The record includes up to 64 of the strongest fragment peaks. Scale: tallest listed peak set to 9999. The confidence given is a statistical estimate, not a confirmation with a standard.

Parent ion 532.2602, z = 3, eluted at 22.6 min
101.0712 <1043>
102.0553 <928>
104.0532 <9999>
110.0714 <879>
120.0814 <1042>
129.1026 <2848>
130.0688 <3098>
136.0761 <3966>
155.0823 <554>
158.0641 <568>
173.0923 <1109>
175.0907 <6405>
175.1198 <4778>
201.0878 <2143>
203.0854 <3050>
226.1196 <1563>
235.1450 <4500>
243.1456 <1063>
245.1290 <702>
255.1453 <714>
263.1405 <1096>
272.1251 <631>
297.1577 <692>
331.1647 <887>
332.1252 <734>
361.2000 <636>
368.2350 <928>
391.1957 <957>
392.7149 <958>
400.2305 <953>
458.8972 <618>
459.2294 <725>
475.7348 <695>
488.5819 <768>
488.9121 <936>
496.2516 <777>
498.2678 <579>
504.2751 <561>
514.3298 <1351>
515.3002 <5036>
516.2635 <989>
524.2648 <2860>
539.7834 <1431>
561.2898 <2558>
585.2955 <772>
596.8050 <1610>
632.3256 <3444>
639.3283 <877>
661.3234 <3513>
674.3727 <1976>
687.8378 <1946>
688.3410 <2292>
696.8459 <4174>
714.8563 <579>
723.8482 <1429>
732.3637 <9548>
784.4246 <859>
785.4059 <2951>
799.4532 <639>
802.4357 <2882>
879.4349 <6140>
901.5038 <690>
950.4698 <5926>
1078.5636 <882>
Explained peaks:
102.0553: imm. E
104.0532: imm. M
110.0714: imm. H
120.0814: imm. F
136.0761: imm. Y
173.0923: AE-CO internal
175.0907: a2
201.0878: AE internal
203.0854: b2
243.1456: NK internal
272.1251: AEA internal
331.1647: y4^2+
332.1252: b3
361.2000: y2
475.7348: y7^2+
488.5819: y12^3+
488.9121: y12^3+ isotope
524.2648: y3
539.7834: y8^2+
596.8050: y9^2+
632.3256: y10^2+
661.3234: y4
687.8378: y11-H2O^2+
688.3410: y11-NH3^2+
696.8459: y11^2+
723.8482: y12-NH3^2+
732.3637: y5
879.4349: y6
950.4698: y7
1078.5636: y8
Suggested sequence: MAEANKAFAHYRW
How sure: 0.99
Elemental formula: C73H103N21O18S
Monoisotopic mass: 1593.7511 Da
Mass error: +4.8 ppm
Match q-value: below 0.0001
Measured neutral mass: 1593.759 Da
Order not fixed by the main ion series: R12-W13
Probably mixed in: YVQLGLEDK [z=2] - b2 263.1405, y5 561.2898, y6 674.3727, y7 802.4357, y8 901.5038

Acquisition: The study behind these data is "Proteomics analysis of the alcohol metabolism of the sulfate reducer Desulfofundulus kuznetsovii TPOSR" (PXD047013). Species of origin: Desulfofundulus sp. TPOSR. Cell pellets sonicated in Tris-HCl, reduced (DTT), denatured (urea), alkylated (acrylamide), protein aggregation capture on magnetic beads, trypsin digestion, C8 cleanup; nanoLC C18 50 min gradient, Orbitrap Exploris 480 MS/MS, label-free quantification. The sample: strain: TPOSR (DSM 110707); genome: GCF_011393055.1; material: cells; treatment: lactate (20 mM) as electron donor; time: mid-exponential phase. Digested with trypsin. Mass spectrometer: Orbitrap Exploris 480. Fragmentation method: HCD.